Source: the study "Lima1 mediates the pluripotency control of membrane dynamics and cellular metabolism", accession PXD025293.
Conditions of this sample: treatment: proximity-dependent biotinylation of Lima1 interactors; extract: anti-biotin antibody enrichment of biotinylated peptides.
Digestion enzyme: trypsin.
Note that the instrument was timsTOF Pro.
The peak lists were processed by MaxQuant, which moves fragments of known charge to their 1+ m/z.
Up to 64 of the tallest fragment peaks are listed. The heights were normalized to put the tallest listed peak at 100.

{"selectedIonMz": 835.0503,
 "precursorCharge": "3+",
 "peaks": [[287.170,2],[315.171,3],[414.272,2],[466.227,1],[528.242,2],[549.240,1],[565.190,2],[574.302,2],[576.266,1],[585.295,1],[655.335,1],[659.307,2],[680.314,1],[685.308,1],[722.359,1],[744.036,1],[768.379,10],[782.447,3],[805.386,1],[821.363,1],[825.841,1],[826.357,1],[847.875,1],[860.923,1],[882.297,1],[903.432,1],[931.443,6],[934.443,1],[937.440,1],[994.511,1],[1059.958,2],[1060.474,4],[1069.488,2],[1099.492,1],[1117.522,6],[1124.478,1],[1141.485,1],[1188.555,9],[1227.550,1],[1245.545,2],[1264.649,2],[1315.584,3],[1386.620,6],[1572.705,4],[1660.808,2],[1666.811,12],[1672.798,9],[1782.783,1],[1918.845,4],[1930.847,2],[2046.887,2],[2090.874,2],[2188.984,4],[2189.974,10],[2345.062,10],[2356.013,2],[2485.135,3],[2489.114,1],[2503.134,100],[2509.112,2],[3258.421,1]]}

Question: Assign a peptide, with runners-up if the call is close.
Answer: SAGVAAQHSQC(+57.02)FAAWYGHC(+57.02)PGLK
Confidence: almost certain, 99%
Runners-up: none

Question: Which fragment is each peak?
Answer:
| m/z | ion |
|---|---|
| 287.170 | a4 |
| 315.171 | b4 |
| 414.272 | y4 |
| 466.227 | y8++ |
| 549.240 | b11++ |
| 574.302 | y5 |
| 585.295 | b7 |
| 685.308 | b14-NH3++ |
| 722.359 | b8 |
| 768.379 | y7 |
| 847.875 | y14++ |
| 931.443 | y8 |
| 937.440 | b10 |
| 1117.522 | y9 |
| 1188.555 | y10 |
| 1315.584 | b13 |
| 1386.620 | b14 |
| 1572.705 | b15 |
| 1918.845 | y16 |
| 2046.887 | y17 |
| 2188.984 | y19 |
| 2189.974 | y19 M+1 |
| 2345.062 | y21 |
| 2503.134 | prec |

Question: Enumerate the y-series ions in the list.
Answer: y4, y5, y7, y8, y9, y10, y14, y16, y17, y19 and y21.

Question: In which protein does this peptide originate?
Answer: Pyruvate dehydrogenase E1 component subunit beta, mitochondrial (Pdhb, Q9D051), residues 151 to 173.